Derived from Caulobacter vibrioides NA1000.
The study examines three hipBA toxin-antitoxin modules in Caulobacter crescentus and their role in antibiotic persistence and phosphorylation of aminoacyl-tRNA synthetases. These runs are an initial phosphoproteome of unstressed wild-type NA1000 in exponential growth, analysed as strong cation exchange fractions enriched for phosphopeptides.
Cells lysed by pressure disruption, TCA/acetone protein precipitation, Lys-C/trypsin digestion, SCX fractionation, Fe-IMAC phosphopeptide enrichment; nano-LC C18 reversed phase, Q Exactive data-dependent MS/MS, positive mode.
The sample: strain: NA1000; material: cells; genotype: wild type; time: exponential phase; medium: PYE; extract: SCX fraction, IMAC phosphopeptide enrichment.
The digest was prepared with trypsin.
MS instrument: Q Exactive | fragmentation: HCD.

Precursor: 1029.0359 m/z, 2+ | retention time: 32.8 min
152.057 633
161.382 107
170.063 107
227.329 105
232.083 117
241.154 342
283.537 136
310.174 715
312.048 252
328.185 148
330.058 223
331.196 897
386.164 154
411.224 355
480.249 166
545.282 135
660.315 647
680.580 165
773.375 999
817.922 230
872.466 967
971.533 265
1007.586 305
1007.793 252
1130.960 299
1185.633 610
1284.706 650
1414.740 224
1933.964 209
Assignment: [Formyl]-IVSTSQEVDVVVLDVDPSK, probability 90%
Mods: formylation on the N-terminus
Monoisotopic mass: 2056.0576 Da
Error: -0.2 ppm
Share of listed intensity explained: 65%
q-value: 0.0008
Taxon: Caulobacter vibrioides
Precursor neutral mass: 2056.057 Da
Order not fixed by the main ion series: I1-V2, T4-E7, D9-V10, V12-L13, V15-D16, P17-K19
Annotated peaks: 241.154 = b2, 310.174 = b3-H2O, 328.185 = b3, 331.196 = y3, 411.224 = b4-H2O, 545.282 = y5, 660.315 = y6, 773.375 = b7, 872.466 = y8, 971.533 = y9, 1185.633 = y11, 1284.706 = y12